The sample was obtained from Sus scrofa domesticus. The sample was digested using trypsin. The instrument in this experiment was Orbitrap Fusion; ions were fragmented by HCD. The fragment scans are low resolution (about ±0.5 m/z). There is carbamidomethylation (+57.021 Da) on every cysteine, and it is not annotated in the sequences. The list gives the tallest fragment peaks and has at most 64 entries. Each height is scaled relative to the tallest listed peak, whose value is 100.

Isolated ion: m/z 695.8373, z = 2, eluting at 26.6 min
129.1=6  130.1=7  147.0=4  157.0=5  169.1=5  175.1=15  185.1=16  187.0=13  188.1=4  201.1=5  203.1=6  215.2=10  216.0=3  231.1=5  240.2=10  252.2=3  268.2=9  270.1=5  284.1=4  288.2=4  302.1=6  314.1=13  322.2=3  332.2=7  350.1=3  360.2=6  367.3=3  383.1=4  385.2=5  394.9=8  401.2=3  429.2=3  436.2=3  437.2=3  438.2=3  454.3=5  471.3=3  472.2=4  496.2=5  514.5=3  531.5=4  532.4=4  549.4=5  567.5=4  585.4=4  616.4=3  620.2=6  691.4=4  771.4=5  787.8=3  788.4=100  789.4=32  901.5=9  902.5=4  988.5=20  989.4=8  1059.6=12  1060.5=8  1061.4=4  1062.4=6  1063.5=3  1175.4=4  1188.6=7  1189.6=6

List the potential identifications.
TTEASLPAMEANR (prob. 99%)

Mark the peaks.
157.0 [y1-H2O] | 175.1 [y1 or a2] | 185.1 [b2-H2O] | 203.1 [b2] | 314.1 [b3-H2O] | 332.2 [b3] | 360.2 [y3] | 385.2 [b4-H2O] | 471.3 [y4-H2O] | 585.4 [b6-H2O] | 620.2 [y5] | 691.4 [y6] | 788.4 [y7] | 789.4 [y7 M+1] | 901.5 [y8] | 988.5 [y9] | 989.4 [y9 M+1] | 1059.6 [y10] | 1060.5 [y10 M+1]

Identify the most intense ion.
m/z 788.4, ion y7, the last 7 residues (PAMEANR), charge 1+.

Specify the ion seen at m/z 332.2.
You are looking at b3 at m/z 332.2, which corresponds to the first 3 residues (TTE), charge 1+.

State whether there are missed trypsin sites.
Zero.